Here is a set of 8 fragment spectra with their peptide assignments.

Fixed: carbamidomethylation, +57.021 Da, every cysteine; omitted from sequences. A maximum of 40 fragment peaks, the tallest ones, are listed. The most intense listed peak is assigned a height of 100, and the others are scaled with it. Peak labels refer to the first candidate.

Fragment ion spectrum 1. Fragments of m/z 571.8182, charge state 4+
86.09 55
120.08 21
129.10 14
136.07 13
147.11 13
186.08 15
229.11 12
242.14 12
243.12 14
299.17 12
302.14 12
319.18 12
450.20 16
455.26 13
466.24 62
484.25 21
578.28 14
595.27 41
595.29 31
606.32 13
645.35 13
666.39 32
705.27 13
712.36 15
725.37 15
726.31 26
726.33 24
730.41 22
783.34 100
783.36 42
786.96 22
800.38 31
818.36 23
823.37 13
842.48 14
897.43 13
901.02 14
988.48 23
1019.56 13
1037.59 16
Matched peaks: 466.24: b5-H2O; 86.09: L/I immonium; 666.39: y11 2+; 730.41: y12 2+; 786.96: y13 2+; 484.25: b5; 186.08: b2; 712.36: b7; 842.48: y14-H2O 2+; 901.02: y15 2+; 147.11: y1; 136.07: Y immonium; 299.17: int(NAL)
Best hit: GQNALVELQTQRPIALELYK (probable, 90%)
Molecular formula: C102H170N28O31; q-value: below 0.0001; Species: Homo sapiens

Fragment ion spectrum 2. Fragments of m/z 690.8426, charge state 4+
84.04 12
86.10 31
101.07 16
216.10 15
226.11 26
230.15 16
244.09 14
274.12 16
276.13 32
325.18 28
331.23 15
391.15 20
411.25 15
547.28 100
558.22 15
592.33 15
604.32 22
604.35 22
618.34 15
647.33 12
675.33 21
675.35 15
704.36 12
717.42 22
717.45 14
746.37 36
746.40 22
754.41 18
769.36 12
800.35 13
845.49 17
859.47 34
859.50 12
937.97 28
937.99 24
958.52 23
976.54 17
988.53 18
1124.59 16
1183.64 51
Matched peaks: 547.28: y5; 1183.64: y11; 746.37: y7; 859.47: y8; 276.13: b2; 86.10: L/I immonium; 958.52: y9; 675.33: y6; 391.15: b3; 101.07: Q immonium; 592.33: y11 2+; 216.10: int(QD-CO); 244.09: int(QD); 84.04: E-H2O immonium; 704.36: b6
Best hit: FQDLLSEENESTALPQVLAQPSTSR (probable, 90%)
Molecular formula: C118H190N32O44; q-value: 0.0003; Species: Homo sapiens

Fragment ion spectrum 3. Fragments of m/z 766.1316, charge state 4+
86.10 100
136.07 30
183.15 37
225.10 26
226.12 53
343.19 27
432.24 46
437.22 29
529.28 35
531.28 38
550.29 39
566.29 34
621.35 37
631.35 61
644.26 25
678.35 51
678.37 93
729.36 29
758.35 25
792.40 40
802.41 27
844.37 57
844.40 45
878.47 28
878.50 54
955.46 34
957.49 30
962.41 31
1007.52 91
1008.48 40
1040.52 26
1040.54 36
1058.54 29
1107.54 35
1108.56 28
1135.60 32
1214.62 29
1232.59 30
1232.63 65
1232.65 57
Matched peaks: 86.10: L/I immonium; 1007.52: y8; 1232.63: y10; 844.37: b7; 678.35: y5; 531.28: y4; 955.46: b17-NH3 2+; 566.29: b5; 957.49: b8; 136.07: Y immonium; 1214.62: y10-H2O; 729.36: b6; 878.47: y7; 1040.52: b9-H2O
Best hit: LSHLDYDITLQEAGLCPQETVFVQER (probable, 90%)
Molecular formula: C134H209N35O45S; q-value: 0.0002; Species: Homo sapiens

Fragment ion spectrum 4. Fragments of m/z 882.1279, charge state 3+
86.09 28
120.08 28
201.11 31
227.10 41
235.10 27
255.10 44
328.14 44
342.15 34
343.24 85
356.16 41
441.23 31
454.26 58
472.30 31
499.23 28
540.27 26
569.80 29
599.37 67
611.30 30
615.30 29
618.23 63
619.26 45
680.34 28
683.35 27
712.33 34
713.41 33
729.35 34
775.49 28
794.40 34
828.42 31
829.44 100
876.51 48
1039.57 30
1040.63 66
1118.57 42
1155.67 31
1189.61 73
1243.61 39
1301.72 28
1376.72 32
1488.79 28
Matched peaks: 343.24: y3; 1189.61: y10; 454.26: y4-H2O; 1118.57: y9; 1243.61: y11-NH3; 712.33: b7-NH3; 729.35: b7; 713.41: y6; 828.42: b8; 615.30: b6; 86.09: L/I immonium; 1488.79: y13
Best hit: ISVNSNNVQSLLDAANQYQIEPVK (probable, 90%)
Molecular formula: C114H186N32O40; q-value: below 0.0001; Species: Homo sapiens

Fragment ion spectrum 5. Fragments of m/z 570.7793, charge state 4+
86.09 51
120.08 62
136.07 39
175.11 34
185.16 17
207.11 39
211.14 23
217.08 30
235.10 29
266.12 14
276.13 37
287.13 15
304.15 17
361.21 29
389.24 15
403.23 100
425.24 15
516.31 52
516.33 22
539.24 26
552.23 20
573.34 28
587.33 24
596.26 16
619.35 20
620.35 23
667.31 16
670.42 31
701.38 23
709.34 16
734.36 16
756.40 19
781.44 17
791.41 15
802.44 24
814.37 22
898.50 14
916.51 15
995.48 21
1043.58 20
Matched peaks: 403.23: y3; 120.08: F immonium; 516.31: y4; 86.09: L/I immonium; 136.07: Y immonium; 207.11: a2; 276.13: int(FAG); 175.11: y1; 217.08: int(TD); 235.10: b2; 802.44: y7; 701.38: y6; 1043.58: y9; 552.23: b5; 304.15: y2; 791.41: y14 2+; 287.13: y2-NH3; 266.12: int(HQ); 898.50: y8-NH3
Best hit: YATDTFAGLCHQLTNALVER (probable, 90%)
Molecular formula: C99H154N28O32S; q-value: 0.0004; Species: Homo sapiens

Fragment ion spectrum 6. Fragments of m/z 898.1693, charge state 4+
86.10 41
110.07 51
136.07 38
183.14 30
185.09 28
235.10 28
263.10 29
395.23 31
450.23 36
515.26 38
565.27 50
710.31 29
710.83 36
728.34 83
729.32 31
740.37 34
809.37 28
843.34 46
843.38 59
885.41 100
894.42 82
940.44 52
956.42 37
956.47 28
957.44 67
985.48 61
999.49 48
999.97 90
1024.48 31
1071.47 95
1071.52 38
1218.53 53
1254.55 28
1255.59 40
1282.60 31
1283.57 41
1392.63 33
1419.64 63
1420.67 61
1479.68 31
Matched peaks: 885.41: b17-H2O 2+; 1071.47: y8; 728.34: y5; 894.42: b17 2+; 1419.64: b13; 985.48: y17-NH3 2+; 1218.53: y9; 110.07: H immonium; 565.27: y4; 999.49: b19 2+; 86.10: L/I immonium; 515.26: b5; 1392.63: y11; 395.23: int(PSPL); 1282.60: b12; 710.31: b13 2+; 809.37: b7
Best hit: RSAAEMYGSVTEHPSPSPLLSSSFDLDYDFQR (probable, 90%)
Molecular formula: C157H233N41O54S; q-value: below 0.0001; Species: Homo sapiens

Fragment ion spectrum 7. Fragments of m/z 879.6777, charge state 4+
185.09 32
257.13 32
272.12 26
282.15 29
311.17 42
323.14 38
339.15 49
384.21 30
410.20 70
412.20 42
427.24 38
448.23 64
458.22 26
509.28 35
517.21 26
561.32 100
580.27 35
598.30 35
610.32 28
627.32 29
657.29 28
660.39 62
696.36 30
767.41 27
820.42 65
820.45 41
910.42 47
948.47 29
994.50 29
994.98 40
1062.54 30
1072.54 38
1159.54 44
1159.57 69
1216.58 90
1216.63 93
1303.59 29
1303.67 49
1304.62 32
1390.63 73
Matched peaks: 561.32: y4; 1216.58: y10; 1390.63: y12; 410.20: b5-NH3; 1159.57: y9; 820.42: y6; 448.23: y3; 660.39: y5; 910.42: y17 2+; 427.24: b5; 509.28: b6-NH3; 185.09: int(PS); 257.13: b3; 696.36: b8-H2O; 948.47: y7; 610.32: b7-NH3; 767.41: b9-H2O; 458.22: int(PTTSA)
Best hit: QGAVAVTSAASGAPTTSAPAPSSSASSGPNQCVICLR (probable, 90%)
Molecular formula: C143H239N45O54S2; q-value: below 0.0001; Species: Homo sapiens

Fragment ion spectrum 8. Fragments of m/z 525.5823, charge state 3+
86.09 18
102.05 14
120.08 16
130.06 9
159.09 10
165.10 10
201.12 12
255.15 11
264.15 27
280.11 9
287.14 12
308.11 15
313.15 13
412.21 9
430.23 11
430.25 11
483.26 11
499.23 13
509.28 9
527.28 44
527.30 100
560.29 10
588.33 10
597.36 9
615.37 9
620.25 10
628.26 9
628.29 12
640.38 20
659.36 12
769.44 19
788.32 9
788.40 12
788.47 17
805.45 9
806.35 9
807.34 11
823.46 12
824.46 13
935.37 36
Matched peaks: 527.30: y5; 935.37: b8; 264.15: y5 2+; 640.38: y6; 308.11: b2; 430.25: y4; 255.15: y2-NH3; 159.09: W immonium; 620.25: b6; 788.32: b7-H2O; 509.28: y5-H2O; 280.11: a2
Best hit: FCPSGAWELPGTPR (probable, 90%)
Molecular formula: C71H103N19O20S; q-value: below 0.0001; Species: Homo sapiens

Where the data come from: Taxonomy: Homo sapiens. Cleavage enzyme: trypsin. Source instrument: TripleTOF 5600.